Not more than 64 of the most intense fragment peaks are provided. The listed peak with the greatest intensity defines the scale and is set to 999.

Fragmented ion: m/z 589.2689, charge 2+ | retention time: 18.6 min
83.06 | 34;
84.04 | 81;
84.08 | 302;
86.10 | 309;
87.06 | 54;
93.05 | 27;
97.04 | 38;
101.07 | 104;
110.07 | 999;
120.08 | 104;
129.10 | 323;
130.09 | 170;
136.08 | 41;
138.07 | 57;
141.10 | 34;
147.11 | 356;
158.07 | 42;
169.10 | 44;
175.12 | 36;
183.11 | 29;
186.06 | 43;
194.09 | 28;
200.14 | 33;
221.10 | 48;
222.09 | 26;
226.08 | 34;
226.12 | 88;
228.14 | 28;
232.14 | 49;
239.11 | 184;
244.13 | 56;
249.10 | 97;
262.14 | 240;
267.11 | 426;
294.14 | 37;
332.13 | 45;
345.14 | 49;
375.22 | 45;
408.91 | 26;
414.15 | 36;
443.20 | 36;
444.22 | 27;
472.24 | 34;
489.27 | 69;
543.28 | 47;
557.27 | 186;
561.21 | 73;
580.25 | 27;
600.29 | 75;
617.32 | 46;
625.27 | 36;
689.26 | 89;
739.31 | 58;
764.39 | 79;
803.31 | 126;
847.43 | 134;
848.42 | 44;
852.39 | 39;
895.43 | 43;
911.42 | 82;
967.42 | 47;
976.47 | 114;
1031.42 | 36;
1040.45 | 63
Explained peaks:
147.11	y1 +K
262.14	y2 +D
375.22	y3 +L
489.27	y4 +N
617.32	y5 +Q
764.39	y6 +F
911.42	y7 +M(+15.99)
267.11	b2 +HE
414.15	b3 +M(+15.99)
561.21	b4 +F
689.26	b5 +Q
345.14	b5++
803.31	b6 +N
1031.42	b8 +LD
129.10	y1-H2O
130.09	y1-NH3
244.13	y2-H2O
472.24	y4-NH3
600.29	y5-NH3
847.43	y7-CH4SO
976.47	y8-CH4SO
249.10	b2-H2O
625.27	b5-CH4SO
739.31	b6-CH4SO
967.42	b8-CH4SO
239.11	a2
557.27	precursor-CH4SO++
580.25	precursor-H2O++
200.14	internal-NL-CO
228.14	internal-NL
84.04	imm. E-H2O
84.08	imm. K-NH3
86.10	imm. L/I
87.06	imm. N
101.07	imm. Q
110.07	imm. H
120.08	imm. F
Best hit: HEM(+15.99)FQNLDK
Conf.: confident, 99%
PTMs: oxidation on M3
Molecular formula: C50H76N14O17S
Calculated monoisotopic mass: 1176.5234 Da
Intensity explained: 83%
Bonds covered: 7 of 8
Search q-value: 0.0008
Protein's organism: Pseudoramibacter alactolyticus
Measured neutral mass: 1176.523 Da

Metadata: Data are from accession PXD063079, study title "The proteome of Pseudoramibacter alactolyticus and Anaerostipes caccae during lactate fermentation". The study covers Anaerostipes caccae and Pseudoramibacter alactolyticus. Enzyme used for proteolysis: trypsin. Mass spectrometer Q Exactive, fragmentation HCD.